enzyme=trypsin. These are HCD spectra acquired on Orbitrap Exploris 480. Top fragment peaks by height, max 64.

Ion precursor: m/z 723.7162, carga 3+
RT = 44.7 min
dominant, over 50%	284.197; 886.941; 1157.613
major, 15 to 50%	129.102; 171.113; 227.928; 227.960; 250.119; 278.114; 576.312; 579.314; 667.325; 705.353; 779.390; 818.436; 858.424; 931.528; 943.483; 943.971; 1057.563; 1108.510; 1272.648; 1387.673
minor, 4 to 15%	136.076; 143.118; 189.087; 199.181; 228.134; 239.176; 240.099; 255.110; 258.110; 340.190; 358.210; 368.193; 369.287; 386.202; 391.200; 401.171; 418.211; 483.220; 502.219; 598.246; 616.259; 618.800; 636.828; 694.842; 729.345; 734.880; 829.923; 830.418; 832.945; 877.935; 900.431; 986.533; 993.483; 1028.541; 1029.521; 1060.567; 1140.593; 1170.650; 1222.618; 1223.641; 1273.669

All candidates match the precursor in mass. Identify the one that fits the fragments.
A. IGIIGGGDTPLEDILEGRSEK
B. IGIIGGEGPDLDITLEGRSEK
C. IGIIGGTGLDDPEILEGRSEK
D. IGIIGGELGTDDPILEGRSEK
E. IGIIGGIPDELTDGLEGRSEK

Pick C, IGIIGGTGLDDPEILEGRSEK.

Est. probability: 99%
Assigned peaks:
129.102 → y1-H2O
143.118 → a2
171.113 → b2
228.134 → int. IGG
284.197 → b3
340.190 → int. PEI
401.171 → int. GLDD
576.312 → y5
579.314 → y10^2
636.828 → y11^2
705.353 → y6
779.390 → y14^2
818.436 → y7
829.923 → y15^2
830.418 → y15^2 iso1
858.424 → y16^2
877.935 → y17-H2O^2
886.941 → y17^2
931.528 → y8
943.483 → y18^2
1028.541 → y20^2
1060.567 → y9
1140.593 → y10-NH3
1157.613 → y10
1272.648 → y11
1387.673 → y12